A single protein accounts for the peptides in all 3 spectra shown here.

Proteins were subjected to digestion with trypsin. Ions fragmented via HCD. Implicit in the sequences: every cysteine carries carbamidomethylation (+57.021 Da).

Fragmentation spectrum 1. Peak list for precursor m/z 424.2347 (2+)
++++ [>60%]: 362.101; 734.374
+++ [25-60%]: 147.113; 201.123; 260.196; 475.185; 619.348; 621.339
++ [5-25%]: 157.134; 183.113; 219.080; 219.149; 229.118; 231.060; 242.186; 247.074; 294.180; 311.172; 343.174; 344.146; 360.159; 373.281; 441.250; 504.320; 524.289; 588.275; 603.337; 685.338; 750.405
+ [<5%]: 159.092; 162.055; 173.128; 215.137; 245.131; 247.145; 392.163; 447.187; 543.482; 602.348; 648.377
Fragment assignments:
y1 +K 147.113
y2 +L 260.196
y3 +L 373.281
y4 +M 504.320
y5 +D 619.348
y6 +D 734.374
b2 +LD 229.118
b3 +D 344.146
b4 +M 475.185
y2-H2O 242.186
a2 201.123
a4 447.187
DM-CO internal 219.080
DD internal 231.060
ML internal 245.131
DM internal 247.074
DML internal 360.159
DDM internal 362.101
Best hit: LDDMLLK [98%]

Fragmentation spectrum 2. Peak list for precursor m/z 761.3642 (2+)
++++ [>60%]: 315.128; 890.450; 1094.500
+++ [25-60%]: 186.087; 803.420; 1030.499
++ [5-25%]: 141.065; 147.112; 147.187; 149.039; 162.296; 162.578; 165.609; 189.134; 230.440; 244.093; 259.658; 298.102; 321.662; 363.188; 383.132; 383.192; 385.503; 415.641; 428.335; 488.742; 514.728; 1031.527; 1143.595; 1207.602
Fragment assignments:
y1 +K 147.112
y3 +SE 363.188
y7 803.420
y8 +S 890.450
y10 +GM(ox) 1094.500
y11 +L 1207.602
b2 +AN 186.087
b3 +E 315.128
y10-CH4SO 1030.499
y11-CH4SO 1143.595
b3-NH3 298.102
NE internal 244.093
Best hit: ANELGM(ox)SPTELSEK [90%]

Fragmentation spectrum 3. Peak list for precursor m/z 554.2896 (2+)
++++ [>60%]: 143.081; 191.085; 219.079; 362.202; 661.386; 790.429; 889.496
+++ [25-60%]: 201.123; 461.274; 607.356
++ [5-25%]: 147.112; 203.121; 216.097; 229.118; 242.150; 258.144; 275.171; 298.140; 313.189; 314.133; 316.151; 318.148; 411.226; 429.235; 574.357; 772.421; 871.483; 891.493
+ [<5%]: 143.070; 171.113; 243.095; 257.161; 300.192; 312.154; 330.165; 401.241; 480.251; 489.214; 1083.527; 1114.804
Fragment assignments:
y1 +K 147.112
y2 +Q 275.171
y3 +S 362.202
y4 +V 461.274
y5 +L 574.357
y6 +S 661.386
y7 +E 790.429
y8 +V 889.496
b2 +SM 219.079
b3 +V 318.148
y2-H2O 257.161
y2-NH3 258.144
y7-H2O 772.421
y8-H2O 871.483
a2 191.085
SL internal 201.123
SQ internal 216.097
VE internal 229.118
VES-H2O internal 298.140
SLV internal 300.192
ESL-H2O internal 312.154
VES internal 316.151
ESL internal 330.165
VESL internal 429.235
Best hit: SMVESLVSQK [99%]

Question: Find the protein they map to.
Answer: Cysteine--tRNA ligase (cysS, Q6MKR7, Bdellovibrio bacteriovorus).

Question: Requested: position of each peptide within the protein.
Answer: ANELGMSPTELSEK (78-91), SMVESLVSQK (123-132), LDDMLLK (421-427).

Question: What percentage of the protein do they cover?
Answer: 31 out of 482 residues (6%).